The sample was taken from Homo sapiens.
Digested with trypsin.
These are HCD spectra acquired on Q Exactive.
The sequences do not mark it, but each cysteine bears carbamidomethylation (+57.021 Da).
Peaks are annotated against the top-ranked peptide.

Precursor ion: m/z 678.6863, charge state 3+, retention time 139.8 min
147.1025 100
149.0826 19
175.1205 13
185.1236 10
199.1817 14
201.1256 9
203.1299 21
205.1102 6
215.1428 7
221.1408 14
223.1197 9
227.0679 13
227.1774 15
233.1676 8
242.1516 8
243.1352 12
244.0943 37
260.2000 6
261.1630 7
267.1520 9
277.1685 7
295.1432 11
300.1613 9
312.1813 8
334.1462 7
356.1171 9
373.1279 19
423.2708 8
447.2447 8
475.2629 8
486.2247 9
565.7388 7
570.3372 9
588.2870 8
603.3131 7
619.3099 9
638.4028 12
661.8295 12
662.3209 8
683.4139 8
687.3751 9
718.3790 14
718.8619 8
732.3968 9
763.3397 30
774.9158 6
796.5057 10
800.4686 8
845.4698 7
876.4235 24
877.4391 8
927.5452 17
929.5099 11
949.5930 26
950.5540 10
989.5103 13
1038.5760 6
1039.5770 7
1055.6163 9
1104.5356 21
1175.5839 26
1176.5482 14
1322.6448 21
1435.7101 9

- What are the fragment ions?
  * 175.1205 = y1
* 227.0679 = b2-NH3
* 244.0943 = b2
* 300.1613 = int ADL
* 312.1813 = y2
* 334.1462 = int FAD
* 356.1171 = b3-NH3
* 486.2247 = b4
* 588.2870 = y9++
* 603.3131 = y4
* 661.8295 = y10++
* 763.3397 = y5
* 774.9158 = y12++
* 876.4235 = y6
* 989.5103 = y7
* 1104.5356 = y8
* 1175.5839 = y9
* 1322.6448 = y10

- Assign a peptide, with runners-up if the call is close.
  - DQELILFADLLCQYHR | 99%

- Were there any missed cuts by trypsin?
  There are none.

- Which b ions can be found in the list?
  b2 and b4.